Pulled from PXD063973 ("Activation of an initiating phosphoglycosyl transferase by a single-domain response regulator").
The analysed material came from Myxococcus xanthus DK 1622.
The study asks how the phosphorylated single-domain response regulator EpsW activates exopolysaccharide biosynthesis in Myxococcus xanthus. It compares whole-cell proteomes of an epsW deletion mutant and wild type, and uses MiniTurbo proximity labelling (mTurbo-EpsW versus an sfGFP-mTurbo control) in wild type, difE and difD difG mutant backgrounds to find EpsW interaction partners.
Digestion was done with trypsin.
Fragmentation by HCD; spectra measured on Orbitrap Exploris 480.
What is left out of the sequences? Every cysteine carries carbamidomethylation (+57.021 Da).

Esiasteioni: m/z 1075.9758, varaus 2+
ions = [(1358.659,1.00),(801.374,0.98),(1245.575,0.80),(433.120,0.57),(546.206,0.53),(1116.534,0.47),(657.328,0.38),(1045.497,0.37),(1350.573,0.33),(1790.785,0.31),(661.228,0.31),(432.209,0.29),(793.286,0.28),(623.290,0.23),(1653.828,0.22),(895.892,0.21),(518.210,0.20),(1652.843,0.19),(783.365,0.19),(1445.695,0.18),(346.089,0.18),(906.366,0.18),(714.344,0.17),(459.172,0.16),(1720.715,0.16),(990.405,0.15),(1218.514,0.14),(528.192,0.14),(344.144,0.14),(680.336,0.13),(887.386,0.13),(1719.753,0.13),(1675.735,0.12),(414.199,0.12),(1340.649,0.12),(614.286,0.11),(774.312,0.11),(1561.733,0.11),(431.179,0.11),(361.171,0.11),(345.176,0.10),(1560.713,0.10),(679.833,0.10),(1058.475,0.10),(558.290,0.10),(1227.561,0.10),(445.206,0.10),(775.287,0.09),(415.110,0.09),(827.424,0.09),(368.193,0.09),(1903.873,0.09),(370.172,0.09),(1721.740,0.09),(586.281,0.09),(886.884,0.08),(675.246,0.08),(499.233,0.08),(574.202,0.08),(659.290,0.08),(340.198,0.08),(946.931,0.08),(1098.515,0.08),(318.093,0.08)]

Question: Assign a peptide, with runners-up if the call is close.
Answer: KTDSPGAGSPFAEISDDDIDN, high

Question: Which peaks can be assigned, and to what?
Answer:
b14: 1358.659
b9: 801.374
b13: 1245.575
internal SDDD: 433.120
b12: 1116.534
b7: 657.328
b11: 1045.497
y12: 1350.573
b18: 1790.785
b4: 432.209
y7: 793.286
b13(2+): 623.290
b18(2+): 895.892
b9-18: 783.365
b15: 1445.695
internal DDD: 346.089
y8: 906.366
b8: 714.344
y4-17: 459.172
y3-17: 344.144
b14(2+) 13C: 680.336
b18-17(2+): 887.386
y17: 1719.753
b17: 1675.735
b4-18: 414.199
b14-18: 1340.649
b13-18(2+): 614.286
internal ISDD: 431.179
y3: 361.171
b3: 345.176
b16: 1560.713
b14(2+): 679.833
a6: 558.290
b13-18: 1227.561
internal PFAE: 445.206
b19: 1903.873
internal PGAGS: 370.172
b6: 586.281
b18-18(2+): 886.884
y5-17: 574.202
b12-18: 1098.515
internal SDD: 318.093

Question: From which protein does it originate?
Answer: Gliding motility protein MglB (mglB, Q1DB03), residues 135 to 155.

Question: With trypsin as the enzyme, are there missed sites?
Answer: Missed cleavage count: 1; located after K1.